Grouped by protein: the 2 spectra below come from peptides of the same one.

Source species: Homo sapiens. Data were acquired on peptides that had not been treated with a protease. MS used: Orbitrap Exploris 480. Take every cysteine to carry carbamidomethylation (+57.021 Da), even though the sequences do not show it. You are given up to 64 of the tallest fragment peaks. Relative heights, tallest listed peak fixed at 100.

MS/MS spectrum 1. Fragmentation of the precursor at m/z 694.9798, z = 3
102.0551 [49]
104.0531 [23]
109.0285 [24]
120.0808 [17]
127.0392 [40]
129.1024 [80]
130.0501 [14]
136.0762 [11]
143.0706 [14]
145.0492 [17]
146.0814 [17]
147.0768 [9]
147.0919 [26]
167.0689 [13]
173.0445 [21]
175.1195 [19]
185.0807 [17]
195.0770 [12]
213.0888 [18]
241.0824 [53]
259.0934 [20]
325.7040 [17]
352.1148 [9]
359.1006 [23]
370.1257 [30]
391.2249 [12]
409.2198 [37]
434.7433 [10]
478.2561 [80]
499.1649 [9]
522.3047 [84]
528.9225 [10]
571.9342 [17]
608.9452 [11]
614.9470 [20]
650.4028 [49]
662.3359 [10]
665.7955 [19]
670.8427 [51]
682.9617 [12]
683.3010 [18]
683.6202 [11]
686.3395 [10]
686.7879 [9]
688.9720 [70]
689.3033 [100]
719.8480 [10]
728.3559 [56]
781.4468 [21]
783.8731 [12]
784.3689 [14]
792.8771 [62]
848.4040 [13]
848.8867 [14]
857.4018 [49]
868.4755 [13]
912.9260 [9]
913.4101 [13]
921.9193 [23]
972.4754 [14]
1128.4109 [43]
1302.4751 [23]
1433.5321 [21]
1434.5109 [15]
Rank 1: (-17.03)-QEEEEDNRDSSMKLSFR
Certainty: high, 90%
Fragment ions:
102.0551 immonium E
104.0531 immonium M
120.0808 immonium F
175.1195 y1
213.0888 a2
241.0824 b2
259.0934 internal-EE
325.7040 y5 2+
352.1148 b3-H2O
370.1257 b3
391.2249 y6 2+
409.2198 y3
434.7433 y7 2+
478.2561 y8 2+
499.1649 b4
522.3047 y4
571.9342 y14 3+
614.9470 y15 3+
650.4028 y5
662.3359 y11-NH3 2+
670.8427 y11 2+
688.9720 precursor-H2O 3+
689.3033 precursor-NH3 3+
719.8480 y12-NH3 2+
728.3559 y12 2+
781.4468 y6
783.8731 y13-H2O 2+
784.3689 y13-NH3 2+
792.8771 y13 2+
848.8867 y14-NH3 2+
857.4018 y14 2+
868.4755 y7
913.4101 y15-NH3 2+
921.9193 y15 2+
1128.4109 b9
1302.4751 b11

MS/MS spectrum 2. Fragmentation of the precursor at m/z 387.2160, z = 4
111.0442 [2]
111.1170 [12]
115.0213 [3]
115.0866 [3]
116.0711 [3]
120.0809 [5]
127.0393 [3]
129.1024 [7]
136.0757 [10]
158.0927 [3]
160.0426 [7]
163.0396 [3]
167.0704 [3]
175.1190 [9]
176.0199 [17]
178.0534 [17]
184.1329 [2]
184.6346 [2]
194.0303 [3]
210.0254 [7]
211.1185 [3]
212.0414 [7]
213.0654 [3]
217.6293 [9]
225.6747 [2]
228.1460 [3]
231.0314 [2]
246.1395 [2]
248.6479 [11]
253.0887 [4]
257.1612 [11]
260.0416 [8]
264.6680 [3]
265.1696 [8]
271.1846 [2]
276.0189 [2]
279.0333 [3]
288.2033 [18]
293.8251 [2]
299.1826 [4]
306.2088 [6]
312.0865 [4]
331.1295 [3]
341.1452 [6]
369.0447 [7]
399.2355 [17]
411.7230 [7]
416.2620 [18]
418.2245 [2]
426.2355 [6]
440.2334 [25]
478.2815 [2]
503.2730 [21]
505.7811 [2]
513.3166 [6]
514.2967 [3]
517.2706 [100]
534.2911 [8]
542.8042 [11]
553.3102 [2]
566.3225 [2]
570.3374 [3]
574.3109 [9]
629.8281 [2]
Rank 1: ARAYGFRGPGPQLR
Certainty: very high, 99%
Fragment ions:
120.0809 immonium F
136.0757 immonium Y
158.0927 y1-NH3
175.1190 y1
211.1185 b2-NH3
228.1460 b2
248.6479 y4-NH3 2+
257.1612 y4 2+
271.1846 a3
288.2033 y2
293.8251 b8 3+
299.1826 b3
399.2355 y3-NH3
411.7230 b7 2+
416.2620 y3
440.2334 b8 2+
505.7811 y9-NH3 2+
513.3166 y4
514.2967 y9 2+
517.2706 b10 2+
534.2911 y10-NH3 2+
542.8042 y10 2+
553.3102 y5-NH3
570.3374 y5
629.8281 b12 2+

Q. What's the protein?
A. Chromogranin-A (CHGA, P10645).

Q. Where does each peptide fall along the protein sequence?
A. QEEEEDNRDSSMKLSFR (361-377), ARAYGFRGPGPQLR (378-391).

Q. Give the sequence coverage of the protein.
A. 31 of its 457 residues (7%).